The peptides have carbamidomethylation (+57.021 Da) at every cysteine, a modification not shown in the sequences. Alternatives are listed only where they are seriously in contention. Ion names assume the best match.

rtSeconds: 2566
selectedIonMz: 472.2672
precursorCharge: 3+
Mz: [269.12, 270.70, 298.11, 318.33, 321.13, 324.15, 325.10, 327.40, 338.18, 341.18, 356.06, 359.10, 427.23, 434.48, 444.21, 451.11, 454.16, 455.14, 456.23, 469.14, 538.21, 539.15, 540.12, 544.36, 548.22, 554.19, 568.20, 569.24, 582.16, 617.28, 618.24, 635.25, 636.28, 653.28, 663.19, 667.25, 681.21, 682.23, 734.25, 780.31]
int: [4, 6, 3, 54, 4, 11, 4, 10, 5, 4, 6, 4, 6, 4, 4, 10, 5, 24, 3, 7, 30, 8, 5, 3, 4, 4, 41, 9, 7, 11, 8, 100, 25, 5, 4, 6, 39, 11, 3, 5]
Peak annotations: y2 +YR 338.18; y3 +L 451.11; y4 +S 538.21; y5 +P 635.25; y5++ 318.33; y6 +V 734.25; b3 +VSH 324.15; b4 +M 455.14; b5 +I 568.20; b6 +I 681.21; b6++ 341.18; b7 +V 780.31; y5-H2O 617.28; b4 13C 456.23; b5 13C 569.24; y5 13C 636.28; b6 13C 682.23
Potential peptides: {"VSHMIIVPSLYR": "50%", "VSHMLIVPSLYR": "50%"}
The I/L forms fit the peaks equally well.

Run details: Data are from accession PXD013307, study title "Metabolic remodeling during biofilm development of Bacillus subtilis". Biological source: Bacillus subtilis subsp. subtilis NCIB 3610 = ATCC 6051 = DSM 10. Conditions of this sample: strain: NCIB 3610; material: pellicle biofilm cells; time: 28 h. Proteolysis was carried out with trypsin. Fragmented by HCD. Fragments were measured at unit resolution, so match them within 0.5 m/z.